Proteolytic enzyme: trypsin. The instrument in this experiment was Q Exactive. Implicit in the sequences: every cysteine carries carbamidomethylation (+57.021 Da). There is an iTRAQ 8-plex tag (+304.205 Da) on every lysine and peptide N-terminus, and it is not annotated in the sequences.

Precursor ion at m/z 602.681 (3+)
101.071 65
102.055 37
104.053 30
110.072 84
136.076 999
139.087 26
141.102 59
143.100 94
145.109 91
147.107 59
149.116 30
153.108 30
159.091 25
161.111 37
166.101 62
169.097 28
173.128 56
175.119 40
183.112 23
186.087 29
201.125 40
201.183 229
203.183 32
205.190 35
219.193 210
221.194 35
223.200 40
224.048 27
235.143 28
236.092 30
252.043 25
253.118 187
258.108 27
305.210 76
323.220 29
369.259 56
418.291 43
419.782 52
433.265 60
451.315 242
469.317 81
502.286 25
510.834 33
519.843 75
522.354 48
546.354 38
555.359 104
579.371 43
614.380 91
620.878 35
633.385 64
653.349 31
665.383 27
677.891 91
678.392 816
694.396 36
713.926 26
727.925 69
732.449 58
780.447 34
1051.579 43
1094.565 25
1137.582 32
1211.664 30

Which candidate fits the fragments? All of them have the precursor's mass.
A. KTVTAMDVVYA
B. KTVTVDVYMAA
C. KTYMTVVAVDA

KTVTAMDVVYA, labeled A.

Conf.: near certain, 99%
Peak assignments: 253.118: y2, 369.259: b1^2+, 419.782: b2^2+, 469.317: b3^2+, 519.843: b4^2+, 555.359: b5^2+, 620.878: b6^2+, 678.392: b7^2+, 727.925: b8^2+, 510.834: b4-18^2+, 546.354: b5-18^2+, 173.128: internal TV-28, 183.112: internal TV-18, 201.125: internal TV, 104.053: M immonium, 136.076: Y immonium, 305.210: cleaved tag